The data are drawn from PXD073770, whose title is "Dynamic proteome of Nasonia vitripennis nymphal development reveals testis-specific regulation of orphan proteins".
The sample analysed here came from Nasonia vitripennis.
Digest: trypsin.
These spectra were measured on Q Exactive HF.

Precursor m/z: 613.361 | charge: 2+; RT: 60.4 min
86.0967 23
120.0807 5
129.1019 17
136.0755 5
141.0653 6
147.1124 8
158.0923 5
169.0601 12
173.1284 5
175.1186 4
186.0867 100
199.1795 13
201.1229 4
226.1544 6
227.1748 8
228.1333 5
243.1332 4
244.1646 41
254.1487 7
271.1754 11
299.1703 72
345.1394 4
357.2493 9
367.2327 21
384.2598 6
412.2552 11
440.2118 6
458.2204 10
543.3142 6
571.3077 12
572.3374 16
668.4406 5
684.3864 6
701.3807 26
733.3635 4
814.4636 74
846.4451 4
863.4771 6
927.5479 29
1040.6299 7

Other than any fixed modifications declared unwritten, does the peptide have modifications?
None to report.

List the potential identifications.
1) ANLILESQLPK 0.99

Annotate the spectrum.
b2: 186.09
y7: 814.46
b3: 299.17
y2: 244.16
y8: 927.55
y6: 701.38
immonium L/I: 86.10
y1-H2O: 129.10
y5: 572.34
LI-CO internal: 199.18
b2-NH3: 169.06
a3: 271.18
b4: 412.26
LESQ internal: 458.22
y3: 357.25
y1: 147.11
LI internal: 227.17
y9: 1040.63
a4: 384.26
y2-H2O: 226.15
NL internal: 228.13
a2: 158.09
ESQ internal: 345.14
LE internal: 243.13

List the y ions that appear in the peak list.
y1, y2, y3, y5, y6, y7, y8 and y9.

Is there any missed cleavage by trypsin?
No, none.

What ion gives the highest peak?
m/z 186.0867 represents b2, namely the first 2 residues (AN), charge 1+.